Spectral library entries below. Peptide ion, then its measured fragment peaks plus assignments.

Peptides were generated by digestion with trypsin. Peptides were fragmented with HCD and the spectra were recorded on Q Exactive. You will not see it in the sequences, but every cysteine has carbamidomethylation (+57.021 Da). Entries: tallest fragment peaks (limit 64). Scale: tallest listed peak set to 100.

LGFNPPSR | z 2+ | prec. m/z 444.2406
63.43 ... 7
63.43 ... 7
70.07 ... 19 (immonium P)
72.08 ... 28
74.06 ... 4
84.08 ... 9
86.10 ... 100 (immonium L/I)
87.06 ... 4 (immonium N)
88.04 ... 6
96.77 ... 7
101.07 ... 5
102.06 ... 5
104.05 ... 2
110.07 ... 2
120.08 ... 68 (immonium F)
129.10 ... 11
130.09 ... 2
136.08 ... 6
143.12 ... 11 (a_2)
147.11 ... 5
157.13 ... 6
171.11 ... 9 (b_2)
175.12 ... 10 (y_1)
177.10 ... 5 (int. GF-CO)
183.11 ... 6
185.13 ... 4
185.16 ... 5
187.11 ... 8
191.12 ... 2
200.14 ... 7
201.12 ... 7
204.13 ... 5
205.10 ... 4 (int. GF)
215.14 ... 6
223.11 ... 2
228.63 ... 15 (y_4++)
230.08 ... 6
234.12 ... 4 (int. FN-CO)
235.11 ... 2
240.13 ... 5
243.13 ... 4
250.12 ... 8
251.12 ... 9
262.12 ... 13 (int. FN)
268.63 ... 5
318.18 ... 5 (b_3)
319.14 ... 6 (int. GFN)
322.68 ... 2
337.68 ... 4
359.03 ... 5
359.20 ... 10 (y_3)
387.20 ... 8
432.23 ... 4 (b_4)
456.19 ... 2
456.26 ... 78 (y_4)
514.26 ... 2
544.34 ... 5
547.29 ... 2
570.30 ... 27 (y_5)
646.37 ... 2
675.40 ... 2
686.35 ... 2
717.37 ... 8 (y_6)
774.39 ... 14 (y_7)
Reliability: 99%